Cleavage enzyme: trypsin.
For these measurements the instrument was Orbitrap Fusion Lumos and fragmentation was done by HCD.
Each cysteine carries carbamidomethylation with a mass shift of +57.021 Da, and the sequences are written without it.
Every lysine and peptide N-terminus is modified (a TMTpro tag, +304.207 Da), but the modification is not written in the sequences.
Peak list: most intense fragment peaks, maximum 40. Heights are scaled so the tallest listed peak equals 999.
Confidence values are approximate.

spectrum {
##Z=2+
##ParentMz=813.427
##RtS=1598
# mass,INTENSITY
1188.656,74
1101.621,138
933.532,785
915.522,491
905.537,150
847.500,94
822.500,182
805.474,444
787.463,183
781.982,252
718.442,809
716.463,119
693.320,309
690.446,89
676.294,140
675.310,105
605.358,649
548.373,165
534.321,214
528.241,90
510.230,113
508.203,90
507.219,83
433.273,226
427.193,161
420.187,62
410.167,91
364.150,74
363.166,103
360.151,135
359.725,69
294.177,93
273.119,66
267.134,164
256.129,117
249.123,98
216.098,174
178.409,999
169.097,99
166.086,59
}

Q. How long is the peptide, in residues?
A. Length: 13 residues.

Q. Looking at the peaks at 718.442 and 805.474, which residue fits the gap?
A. Observed difference: 87.032. Matching residue: serine (S). Residue mass: 87.032.

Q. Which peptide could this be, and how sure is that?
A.
1) QTAISQPASGNTF, confident, 99%

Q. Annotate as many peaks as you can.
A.
718.442: b4
933.532: b6
605.358: b3
915.522: b6-H2O
805.474: b5
693.320: y7
433.273: b1
534.321: b2
787.463: b5-H2O
216.098: internal-SQ
267.134: y2
427.193: internal-PASGN
905.537: a6
676.294: y7-NH3
1101.621: b8
360.151: internal-SGNT
256.129: internal-PAS
675.310: y7-H2O
363.166: y3-H2O
169.097: internal-PA
249.123: y2-H2O
528.241: internal-PASGNT
508.203: y5-NH3
690.446: a4
507.219: y5-H2O
1188.656: b9
364.150: y3-NH3
273.119: internal-GNT
420.187: y4-H2O
166.086: y1

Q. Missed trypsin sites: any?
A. Missed sites: 0.

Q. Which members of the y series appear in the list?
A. y1, y2 and y7.

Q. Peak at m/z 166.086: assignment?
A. Identity of m/z 166.086: y1 - the last residue (F), charge 1+.

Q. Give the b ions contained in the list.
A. b1, b2, b3, b4, b5, b6, b8 and b9.